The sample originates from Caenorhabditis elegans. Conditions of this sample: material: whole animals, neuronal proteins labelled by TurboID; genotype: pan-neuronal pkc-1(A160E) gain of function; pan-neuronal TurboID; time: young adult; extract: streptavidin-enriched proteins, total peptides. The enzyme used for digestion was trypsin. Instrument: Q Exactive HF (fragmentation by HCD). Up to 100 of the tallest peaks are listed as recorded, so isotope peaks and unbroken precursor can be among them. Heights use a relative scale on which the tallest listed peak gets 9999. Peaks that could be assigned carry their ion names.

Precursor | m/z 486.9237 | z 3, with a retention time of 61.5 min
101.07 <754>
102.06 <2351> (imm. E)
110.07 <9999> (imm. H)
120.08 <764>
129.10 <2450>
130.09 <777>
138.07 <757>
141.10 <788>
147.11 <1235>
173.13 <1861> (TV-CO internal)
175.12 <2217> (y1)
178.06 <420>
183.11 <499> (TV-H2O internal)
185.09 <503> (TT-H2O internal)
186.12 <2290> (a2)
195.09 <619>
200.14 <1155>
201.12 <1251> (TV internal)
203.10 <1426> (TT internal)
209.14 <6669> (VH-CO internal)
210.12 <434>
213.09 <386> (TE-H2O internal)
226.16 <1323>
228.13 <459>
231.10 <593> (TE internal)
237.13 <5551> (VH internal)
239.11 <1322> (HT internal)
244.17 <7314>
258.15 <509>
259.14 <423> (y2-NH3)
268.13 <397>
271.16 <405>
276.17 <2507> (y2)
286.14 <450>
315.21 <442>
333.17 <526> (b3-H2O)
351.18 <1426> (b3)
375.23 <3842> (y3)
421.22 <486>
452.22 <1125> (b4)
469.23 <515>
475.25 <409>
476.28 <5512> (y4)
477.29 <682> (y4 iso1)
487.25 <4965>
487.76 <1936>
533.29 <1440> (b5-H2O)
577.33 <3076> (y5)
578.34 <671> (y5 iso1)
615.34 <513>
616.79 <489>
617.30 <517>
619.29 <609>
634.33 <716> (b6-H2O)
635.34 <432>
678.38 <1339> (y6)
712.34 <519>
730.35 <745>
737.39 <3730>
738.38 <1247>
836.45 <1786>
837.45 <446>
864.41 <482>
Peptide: NVHTVTETTTVTR [0.99]
Modified residues: none
Elemental formula: C60H103N19O23
Theoretical neutral mass: 1457.7474 Da
Intensity explained: 59%
Backbone bonds with an ion: 8 of 12